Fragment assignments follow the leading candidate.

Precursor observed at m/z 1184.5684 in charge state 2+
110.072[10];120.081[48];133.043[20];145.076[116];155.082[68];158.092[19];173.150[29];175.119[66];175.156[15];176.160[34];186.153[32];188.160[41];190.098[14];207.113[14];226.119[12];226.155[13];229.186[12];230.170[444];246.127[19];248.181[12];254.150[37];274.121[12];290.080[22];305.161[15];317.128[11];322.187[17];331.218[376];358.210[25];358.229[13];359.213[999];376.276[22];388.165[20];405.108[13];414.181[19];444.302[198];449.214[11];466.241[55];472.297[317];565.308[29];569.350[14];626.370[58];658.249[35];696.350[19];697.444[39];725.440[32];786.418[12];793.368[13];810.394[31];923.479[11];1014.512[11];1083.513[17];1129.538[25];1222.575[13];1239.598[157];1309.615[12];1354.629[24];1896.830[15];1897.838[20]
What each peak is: 175.119 y1 | 322.187 y2 | 466.241 y4 | 565.308 y5 | 696.350 y6 | 810.394 y7 | 923.479 y8 | 1083.513 y9 | 1239.598 y11 | 1354.629 y12 | 1896.830 y17 | 359.213 b1 | 472.297 b2 | 569.350 b3 | 626.370 b4 | 725.440 b5 | 1014.512 b7 | 1129.538 b8 | 158.092 y1-17 | 305.161 y2-17 | 449.214 y4-17 | 793.368 y7-17 | 1222.575 y11-17 | 331.218 a1 | 444.302 a2 | 697.444 a5 | 155.082 internal-PG | 246.127 internal-C[+57.0215]I-28 | 254.150 internal-PGV | 274.121 internal-C[+57.0215]I | 290.080 internal-C[+57.0215]E | 317.128 internal-GVC[+57.0215] | 388.165 internal-C[+57.0215]IN | 405.108 internal-C[+57.0215]EN[+0.9840] | 414.181 internal-PGVC[+57.0215] | 658.249 internal-PGVC[+57.0215]EN[+0.9840] | 120.081 immonium F | 133.043 immonium C(cam) | 230.170 tag ion | 1897.838 y17 iso1
Possible sequences:
1. [+229.1629]-EIPGVC[+57.0215]EN[+0.9840]GVC[+57.0215]INMVGSFR [99%]
Modified residues: a TMT 6/10/11-plex tag on the N-terminus, carbamidomethylation on C6, deamidation on N8 and carbamidomethylation on C11 | Theoretical neutral mass: 2367.1224 Da | Matched intensity: 88% | Backbone bonds with an ion: 15 of 18 | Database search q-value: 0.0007 | Taxon: Mus musculus | Observed mass: 2367.122 Da

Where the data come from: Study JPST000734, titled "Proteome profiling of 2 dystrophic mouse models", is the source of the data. Sample: Mus musculus. Sample details: strain: C57BL/6 background; material: tibialis anterior muscle; health: mixed: healthy and Duchenne muscular dystrophy models; multiplexed genotypes: wild type, mdx, mdx52 (3 mice each); fraction: IEF fraction 11. Digestion was done with trypsin. Tandem mass spectra were obtained on Q Exactive by means of HCD fragmentation.